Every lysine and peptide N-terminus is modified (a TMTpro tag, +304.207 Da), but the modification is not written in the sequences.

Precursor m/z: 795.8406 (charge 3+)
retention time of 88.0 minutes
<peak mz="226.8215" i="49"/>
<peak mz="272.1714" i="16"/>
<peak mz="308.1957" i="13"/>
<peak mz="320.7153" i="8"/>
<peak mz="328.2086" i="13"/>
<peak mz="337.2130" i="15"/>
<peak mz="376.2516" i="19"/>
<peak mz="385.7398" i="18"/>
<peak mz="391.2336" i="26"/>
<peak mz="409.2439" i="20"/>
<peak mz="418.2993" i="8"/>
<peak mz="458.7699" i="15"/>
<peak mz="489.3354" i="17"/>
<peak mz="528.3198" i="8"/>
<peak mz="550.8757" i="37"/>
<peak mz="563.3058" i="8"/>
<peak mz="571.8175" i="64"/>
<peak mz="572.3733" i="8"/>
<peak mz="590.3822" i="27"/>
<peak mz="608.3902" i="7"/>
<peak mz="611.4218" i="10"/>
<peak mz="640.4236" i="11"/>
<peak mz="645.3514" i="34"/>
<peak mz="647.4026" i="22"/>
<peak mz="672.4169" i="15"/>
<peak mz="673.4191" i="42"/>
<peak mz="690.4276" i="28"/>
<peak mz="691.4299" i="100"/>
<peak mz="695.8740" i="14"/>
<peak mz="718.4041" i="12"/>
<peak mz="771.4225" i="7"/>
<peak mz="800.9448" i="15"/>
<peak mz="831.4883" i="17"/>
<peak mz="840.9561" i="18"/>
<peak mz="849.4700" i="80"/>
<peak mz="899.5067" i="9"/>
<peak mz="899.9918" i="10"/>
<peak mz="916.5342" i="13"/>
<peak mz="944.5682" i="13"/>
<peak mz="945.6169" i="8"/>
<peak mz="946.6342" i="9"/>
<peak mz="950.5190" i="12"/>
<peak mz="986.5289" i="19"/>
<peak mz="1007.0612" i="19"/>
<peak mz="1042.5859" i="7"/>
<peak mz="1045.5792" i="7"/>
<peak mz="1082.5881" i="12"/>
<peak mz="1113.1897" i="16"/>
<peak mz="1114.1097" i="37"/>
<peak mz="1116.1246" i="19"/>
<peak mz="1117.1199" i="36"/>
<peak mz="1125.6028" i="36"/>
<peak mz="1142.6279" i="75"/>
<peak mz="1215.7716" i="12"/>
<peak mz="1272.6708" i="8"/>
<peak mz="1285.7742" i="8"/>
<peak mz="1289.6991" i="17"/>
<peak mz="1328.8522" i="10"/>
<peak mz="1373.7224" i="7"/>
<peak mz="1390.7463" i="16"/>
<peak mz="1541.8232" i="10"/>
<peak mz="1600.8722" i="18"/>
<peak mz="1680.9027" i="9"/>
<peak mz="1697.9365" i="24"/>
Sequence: IENGLLLLN[Deamidated]GKPLLIR
Posterior probability: 90%
Modifications: deamidation on N9
Molecular formula: C98[13C]14H195N23[15N]4O28
Share of listed intensity explained: 10%
Cleavages seen: 8 of 15
Protein: Beta-galactosidase (lacZ, P00722)
Protein positions: 338-353
Observed mass: 2384.500 Da
Explained peaks:
611.42 → y5
550.88 → y7²⁺
1215.77 → y8
608.39 → y8²⁺
1328.85 → y9
418.30 → b1
718.40 → b4
831.49 → b5
944.57 → b6
1285.77 → b9

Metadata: The protease used was trypsin. The experiment used Orbitrap Fusion Lumos as its mass spectrometer.